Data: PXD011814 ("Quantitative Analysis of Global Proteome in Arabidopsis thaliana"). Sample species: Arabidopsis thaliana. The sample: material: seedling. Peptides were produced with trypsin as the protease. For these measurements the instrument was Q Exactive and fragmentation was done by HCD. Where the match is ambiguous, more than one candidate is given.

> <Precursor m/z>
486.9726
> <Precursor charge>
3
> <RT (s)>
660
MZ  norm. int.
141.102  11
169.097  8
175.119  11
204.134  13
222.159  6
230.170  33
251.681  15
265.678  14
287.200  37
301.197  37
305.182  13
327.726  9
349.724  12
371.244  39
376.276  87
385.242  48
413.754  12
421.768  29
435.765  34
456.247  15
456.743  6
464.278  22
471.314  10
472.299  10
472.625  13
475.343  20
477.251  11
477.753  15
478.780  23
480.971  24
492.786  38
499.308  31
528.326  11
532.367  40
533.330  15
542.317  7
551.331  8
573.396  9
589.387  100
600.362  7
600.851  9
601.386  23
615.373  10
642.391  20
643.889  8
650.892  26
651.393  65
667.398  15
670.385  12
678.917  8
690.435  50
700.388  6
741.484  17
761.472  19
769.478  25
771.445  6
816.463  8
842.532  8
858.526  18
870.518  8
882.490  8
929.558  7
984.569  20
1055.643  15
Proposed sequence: (+229.16)-ELRLENVK(+229.16)
Confidence: 0.90
Lower-ranked matches: none in contention
Modifications: a TMT 6/10/11-plex tag on the N-terminus and a TMT 6/10/11-plex tag on K8; Precursor error: -0.8 ppm; Matched intensity: 35%; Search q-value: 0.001; Precursor neutral mass: 1457.896 Da; Order not shown by the fragments: E1-L2, R3-L4
Fragment ions: tag ion = 230.170, b4++ = 371.244, y1 = 376.276, b5++ = 435.765, LENV internal = 456.247, b2 = 472.299, y2 = 475.343, prec-H2O+++ = 480.971, b6++ = 492.786, b7++ = 542.317, y3 = 589.387, b4 = 741.484, a5 = 842.532, b5 = 870.518, b6 = 984.569